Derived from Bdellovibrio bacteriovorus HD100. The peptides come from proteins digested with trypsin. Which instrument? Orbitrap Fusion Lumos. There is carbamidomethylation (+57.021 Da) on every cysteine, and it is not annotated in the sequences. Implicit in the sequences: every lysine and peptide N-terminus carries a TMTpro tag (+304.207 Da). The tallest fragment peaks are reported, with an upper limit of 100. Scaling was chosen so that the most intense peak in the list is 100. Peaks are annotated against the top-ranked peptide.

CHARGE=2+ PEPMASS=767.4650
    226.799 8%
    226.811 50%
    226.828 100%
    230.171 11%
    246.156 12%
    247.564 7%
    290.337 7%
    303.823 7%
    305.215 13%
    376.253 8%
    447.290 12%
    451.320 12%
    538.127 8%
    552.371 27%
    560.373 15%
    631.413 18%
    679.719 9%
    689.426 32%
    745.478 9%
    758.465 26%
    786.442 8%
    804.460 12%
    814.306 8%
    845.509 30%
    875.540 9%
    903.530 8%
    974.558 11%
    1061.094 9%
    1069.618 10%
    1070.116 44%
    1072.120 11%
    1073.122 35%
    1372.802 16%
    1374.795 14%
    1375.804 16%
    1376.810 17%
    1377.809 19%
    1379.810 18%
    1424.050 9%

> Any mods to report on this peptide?
No modifications to list.

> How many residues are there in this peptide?
9 amino acid residues.

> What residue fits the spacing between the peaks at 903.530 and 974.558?
Between the peaks lies a gap of 71.028, matching alanine (A), for which the residue mass is 71.037.

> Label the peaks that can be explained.
689.43 y3, 845.51 b6, 552.37 y2, 758.47 precursor-H2O(2+), 631.41 b4, 560.37 b3, 305.22 whole tag, 451.32 y1, 447.29 b2, 804.46 y4, 974.56 y6, 1069.62 y7-H2O, 786.44 y4-H2O, 903.53 y5, 376.25 b1

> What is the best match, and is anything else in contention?
* AALAVDHTK - 99%

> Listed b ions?
b1, b2, b3, b4 and b6.